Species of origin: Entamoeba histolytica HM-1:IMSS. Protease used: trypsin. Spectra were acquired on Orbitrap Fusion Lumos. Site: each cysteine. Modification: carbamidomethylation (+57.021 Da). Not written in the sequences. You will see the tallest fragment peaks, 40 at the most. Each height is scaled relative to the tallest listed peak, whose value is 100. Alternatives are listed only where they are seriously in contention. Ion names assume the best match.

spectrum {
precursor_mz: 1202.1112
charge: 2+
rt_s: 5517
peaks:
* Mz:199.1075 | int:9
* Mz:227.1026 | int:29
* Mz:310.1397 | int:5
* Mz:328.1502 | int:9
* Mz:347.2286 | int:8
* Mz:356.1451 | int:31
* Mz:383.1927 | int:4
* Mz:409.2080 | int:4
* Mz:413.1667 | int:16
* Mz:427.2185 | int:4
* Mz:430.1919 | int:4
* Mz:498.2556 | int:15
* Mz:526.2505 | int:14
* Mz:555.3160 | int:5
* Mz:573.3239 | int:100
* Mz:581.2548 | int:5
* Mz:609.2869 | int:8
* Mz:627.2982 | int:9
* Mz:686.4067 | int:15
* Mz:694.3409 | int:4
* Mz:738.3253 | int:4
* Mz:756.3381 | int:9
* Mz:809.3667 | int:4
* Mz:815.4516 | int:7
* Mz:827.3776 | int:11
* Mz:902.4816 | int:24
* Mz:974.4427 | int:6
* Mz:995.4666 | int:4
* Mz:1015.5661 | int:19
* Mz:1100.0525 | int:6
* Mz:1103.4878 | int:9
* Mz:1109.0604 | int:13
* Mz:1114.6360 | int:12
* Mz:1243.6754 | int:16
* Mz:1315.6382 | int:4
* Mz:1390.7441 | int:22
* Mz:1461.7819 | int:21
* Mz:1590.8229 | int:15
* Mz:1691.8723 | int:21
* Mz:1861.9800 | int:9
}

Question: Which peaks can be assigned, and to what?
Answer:
- 347.2286: y3 +TVK
- 573.3239: y5 +PE
- 686.4067: y6 +I
- 815.4516: y7 +E
- 902.4816: y8 +S
- 1015.5661: y9 +L
- 1114.6360: y10 +V
- 1243.6754: y11 +E
- 1390.7441: y12 +F
- 1461.7819: y13 +A
- 1590.8229: y14 +E
- 1691.8723: y15 +T
- 1861.9800: y17 +GL
- 1109.0604: y20 2+ +PEE
- 555.3160: y5-H2O
- 1100.0525: y20-H2O 2+
- 581.2548: b6-H2O
- 694.3409: b7-H2O
- 995.4666: b10-H2O
- 199.1075: internal PE-CO
- 227.1026: internal PE
- 310.1397: internal PET-H2O
- 328.1502: internal PET
- 356.1451: internal PEE
- 413.1667: internal PEEG
- 427.2185: internal SEIP
- 526.2505: internal PEEGL
- 627.2982: internal PEEGLT

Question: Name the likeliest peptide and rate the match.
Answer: SVPEEGLTEAFEVLSEIPETVK
Probability: 0.99

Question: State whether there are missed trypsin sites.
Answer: Missed cleavages: none.

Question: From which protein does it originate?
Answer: Coatomer subunit beta' (EHI_004590, A0A8U0WQ02), residues 497 to 518.